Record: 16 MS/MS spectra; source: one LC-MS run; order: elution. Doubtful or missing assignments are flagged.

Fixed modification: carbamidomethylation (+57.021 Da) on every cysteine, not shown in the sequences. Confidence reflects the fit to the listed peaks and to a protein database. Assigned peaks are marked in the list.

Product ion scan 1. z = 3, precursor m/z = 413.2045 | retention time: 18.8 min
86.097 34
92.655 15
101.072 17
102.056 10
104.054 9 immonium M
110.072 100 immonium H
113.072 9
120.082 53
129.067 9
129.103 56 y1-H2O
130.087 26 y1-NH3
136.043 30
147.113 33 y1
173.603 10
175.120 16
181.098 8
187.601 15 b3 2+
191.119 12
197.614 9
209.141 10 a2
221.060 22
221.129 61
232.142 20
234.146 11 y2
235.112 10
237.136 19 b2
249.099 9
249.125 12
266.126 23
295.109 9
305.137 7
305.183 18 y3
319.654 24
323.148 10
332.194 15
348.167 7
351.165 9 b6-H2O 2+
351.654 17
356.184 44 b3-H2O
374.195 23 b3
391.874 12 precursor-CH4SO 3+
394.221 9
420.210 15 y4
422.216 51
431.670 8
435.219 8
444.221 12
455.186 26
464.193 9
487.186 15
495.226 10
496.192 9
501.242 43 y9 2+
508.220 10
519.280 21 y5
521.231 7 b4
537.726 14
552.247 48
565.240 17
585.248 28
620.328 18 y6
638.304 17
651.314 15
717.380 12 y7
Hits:
- HVHM(ox)PTVDASK (0.99)
Share of listed intensity explained: 39% | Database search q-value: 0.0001 | Order not fixed by the main ion series: H1-V2

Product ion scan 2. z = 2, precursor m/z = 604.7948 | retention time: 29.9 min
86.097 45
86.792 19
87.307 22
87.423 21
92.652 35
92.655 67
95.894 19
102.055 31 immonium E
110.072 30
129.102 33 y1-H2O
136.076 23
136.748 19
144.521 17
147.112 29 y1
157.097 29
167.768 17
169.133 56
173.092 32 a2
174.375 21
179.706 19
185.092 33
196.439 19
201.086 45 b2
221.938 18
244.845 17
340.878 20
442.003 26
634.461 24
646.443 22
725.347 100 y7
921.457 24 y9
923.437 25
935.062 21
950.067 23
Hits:
- AESPVSSSVSMK (0.90)
Share of listed intensity explained: 29% | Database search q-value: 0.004 | Order not fixed by the main ion series: A1-E2, P4-V5, S6-M11

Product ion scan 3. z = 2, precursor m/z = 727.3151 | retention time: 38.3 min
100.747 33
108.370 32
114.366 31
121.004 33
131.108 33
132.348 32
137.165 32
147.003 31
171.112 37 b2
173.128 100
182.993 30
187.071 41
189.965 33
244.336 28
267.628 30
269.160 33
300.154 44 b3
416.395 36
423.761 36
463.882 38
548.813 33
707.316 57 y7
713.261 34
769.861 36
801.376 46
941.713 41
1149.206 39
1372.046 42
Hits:
- LGEM(ox)WNGTASEDK (0.90)
Share of listed intensity explained: 13% | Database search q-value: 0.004 | Order not fixed by the main ion series: L1-G2, M4-N6, G7-K13

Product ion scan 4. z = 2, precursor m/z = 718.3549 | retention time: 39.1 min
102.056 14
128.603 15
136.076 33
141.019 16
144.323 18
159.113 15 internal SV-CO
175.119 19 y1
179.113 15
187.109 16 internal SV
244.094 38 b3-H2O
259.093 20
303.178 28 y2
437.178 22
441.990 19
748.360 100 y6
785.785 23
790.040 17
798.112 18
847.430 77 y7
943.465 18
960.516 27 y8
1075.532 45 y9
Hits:
- SSSVDLVTQTDQR (0.99)
Share of listed intensity explained: 59% | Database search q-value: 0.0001 | Order not fixed by the main ion series: S1-V4, T8-D11

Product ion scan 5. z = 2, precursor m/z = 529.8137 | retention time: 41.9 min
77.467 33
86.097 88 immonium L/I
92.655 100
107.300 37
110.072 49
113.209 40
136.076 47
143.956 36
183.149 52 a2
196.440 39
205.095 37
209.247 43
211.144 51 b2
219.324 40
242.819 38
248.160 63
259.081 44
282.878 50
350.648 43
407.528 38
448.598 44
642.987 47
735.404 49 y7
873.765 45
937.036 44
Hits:
- LPLTGTTVTR (0.60)

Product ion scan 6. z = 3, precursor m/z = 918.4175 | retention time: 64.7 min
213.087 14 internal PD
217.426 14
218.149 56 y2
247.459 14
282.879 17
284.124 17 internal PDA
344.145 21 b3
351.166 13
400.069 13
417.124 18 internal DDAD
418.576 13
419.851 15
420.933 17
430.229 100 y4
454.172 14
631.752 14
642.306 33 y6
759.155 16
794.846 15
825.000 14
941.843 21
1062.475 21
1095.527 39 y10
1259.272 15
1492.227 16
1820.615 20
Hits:
- IDDADDTKPEEWDKPENIPDPDAK (0.60)

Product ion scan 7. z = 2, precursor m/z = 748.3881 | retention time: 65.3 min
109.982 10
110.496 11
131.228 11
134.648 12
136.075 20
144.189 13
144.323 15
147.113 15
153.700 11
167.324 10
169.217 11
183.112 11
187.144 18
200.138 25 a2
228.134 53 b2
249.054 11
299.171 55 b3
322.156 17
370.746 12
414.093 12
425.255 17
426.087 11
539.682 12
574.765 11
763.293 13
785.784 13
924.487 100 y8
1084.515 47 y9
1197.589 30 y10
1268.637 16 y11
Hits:
- NLALCPENQAPLR (0.90)
Share of listed intensity explained: 52% | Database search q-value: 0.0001 | Order not fixed by the main ion series: N1-L2, P6-R13

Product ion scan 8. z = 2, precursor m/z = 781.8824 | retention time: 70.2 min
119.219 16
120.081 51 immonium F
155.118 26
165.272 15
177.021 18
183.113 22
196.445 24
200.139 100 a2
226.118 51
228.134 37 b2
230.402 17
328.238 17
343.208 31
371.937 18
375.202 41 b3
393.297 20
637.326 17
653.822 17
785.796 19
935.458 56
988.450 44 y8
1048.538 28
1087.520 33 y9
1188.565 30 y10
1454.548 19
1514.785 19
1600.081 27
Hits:
- NLFTVAQNEHFDK (0.90)
Share of listed intensity explained: 41% | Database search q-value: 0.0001 | Order not fixed by the main ion series: N1-L2, A6-K13

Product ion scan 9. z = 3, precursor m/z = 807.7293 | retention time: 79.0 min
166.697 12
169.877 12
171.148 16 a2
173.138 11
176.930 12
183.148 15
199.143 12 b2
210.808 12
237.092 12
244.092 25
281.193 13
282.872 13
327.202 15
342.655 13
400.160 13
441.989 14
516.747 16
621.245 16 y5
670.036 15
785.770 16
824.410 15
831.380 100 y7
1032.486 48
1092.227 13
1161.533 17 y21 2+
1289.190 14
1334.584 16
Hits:
- VVNAAHTFYNGTTTLPISDEDR (0.60)

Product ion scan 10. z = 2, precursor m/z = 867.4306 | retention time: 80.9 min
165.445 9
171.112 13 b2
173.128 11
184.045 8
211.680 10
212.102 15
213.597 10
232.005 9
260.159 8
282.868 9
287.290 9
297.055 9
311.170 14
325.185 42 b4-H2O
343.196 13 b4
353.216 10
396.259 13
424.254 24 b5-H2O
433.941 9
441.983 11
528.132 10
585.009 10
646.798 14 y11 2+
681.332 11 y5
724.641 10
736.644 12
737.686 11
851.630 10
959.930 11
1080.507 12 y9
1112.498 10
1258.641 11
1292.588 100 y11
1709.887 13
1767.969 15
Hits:
- LGATVPDQDGVCQFVK (0.90)
Share of listed intensity explained: 44% | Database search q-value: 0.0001 | Order not fixed by the main ion series: L1-G2, A3-T4, P6-D7, Q8-V11, C12-K16

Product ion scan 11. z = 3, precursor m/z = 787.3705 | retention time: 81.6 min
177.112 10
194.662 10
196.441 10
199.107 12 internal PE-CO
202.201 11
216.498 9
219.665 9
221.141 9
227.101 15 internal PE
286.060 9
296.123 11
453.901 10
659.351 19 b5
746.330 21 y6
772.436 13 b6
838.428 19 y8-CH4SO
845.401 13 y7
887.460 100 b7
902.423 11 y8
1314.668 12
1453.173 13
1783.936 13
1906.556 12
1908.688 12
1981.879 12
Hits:
- RPELYLDPESEEGVTYTSM(ox)K (0.90)
Share of listed intensity explained: 57% | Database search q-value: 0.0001 | Order not fixed by the main ion series: R1-Y5, P8-E12, T15-K20

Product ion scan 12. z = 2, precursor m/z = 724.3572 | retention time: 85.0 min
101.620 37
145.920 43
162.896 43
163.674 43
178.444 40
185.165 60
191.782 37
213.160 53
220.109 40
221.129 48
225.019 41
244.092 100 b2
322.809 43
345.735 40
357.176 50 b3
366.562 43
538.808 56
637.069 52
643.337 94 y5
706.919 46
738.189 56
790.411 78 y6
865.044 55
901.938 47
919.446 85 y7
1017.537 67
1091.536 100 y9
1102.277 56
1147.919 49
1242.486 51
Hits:
- ENITAEFPEEIR (0.90)
Share of listed intensity explained: 31% | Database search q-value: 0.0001 | Order not fixed by the main ion series: E1-N2, T4-A5, P8-R12

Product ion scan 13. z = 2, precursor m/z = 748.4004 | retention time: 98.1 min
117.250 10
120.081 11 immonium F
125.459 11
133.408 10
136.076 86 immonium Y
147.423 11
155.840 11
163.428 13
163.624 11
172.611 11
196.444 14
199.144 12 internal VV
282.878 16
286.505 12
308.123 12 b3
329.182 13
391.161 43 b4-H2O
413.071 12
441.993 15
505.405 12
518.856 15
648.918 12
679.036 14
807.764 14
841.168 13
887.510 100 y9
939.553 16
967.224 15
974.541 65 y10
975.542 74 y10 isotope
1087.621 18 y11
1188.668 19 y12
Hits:
- SGYTISPGGVFVVGR (0.90)
Share of listed intensity explained: 61% | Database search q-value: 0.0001 | Order not fixed by the main ion series: S1-Y3, P7-R15

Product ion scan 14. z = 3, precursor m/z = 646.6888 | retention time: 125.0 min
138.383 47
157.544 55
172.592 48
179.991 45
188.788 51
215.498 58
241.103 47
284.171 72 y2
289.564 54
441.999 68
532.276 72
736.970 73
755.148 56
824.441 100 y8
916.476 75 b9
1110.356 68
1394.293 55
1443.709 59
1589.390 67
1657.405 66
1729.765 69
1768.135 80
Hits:
- VPSIYAIGDVVAGPMLAHK (0.60)

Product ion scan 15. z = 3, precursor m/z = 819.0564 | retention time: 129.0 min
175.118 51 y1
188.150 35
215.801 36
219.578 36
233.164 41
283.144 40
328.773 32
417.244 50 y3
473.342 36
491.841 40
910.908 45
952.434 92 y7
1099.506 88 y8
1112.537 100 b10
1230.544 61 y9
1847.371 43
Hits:
- LAFEHLETGNIMFYQEDLER (0.90)
Share of listed intensity explained: 54% | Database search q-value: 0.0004 | Order not fixed by the main ion series: L1-N10, Y14-D17, L18-E19

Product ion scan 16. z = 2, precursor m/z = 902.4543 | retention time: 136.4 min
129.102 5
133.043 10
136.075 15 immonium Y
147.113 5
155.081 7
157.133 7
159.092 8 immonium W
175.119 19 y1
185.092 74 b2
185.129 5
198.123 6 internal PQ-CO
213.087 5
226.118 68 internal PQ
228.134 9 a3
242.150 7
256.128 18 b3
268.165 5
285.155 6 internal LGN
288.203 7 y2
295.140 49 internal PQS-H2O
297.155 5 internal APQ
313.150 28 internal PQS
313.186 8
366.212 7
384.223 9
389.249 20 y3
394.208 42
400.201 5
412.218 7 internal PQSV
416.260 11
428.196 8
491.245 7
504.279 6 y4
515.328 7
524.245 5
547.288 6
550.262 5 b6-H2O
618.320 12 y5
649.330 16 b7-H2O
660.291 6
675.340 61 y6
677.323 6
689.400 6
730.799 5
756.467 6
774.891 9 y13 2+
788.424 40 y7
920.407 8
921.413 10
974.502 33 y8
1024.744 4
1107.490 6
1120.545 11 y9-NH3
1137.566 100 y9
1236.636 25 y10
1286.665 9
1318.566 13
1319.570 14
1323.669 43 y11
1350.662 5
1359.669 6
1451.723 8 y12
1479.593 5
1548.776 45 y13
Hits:
- (ac)-AAAPQSVYWLGNDTLR (0.99)
Share of listed intensity explained: 73% | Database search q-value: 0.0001 | Order not fixed by the main ion series: A1-A2

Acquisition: Organism of origin: Sparus aurata. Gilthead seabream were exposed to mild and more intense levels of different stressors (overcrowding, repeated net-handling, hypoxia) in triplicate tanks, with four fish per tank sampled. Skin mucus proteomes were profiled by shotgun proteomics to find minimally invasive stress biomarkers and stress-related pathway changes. Sample conditions: material: skin mucus; treatment: hypoxia. The enzyme used for digestion was trypsin. MS used: Q Exactive.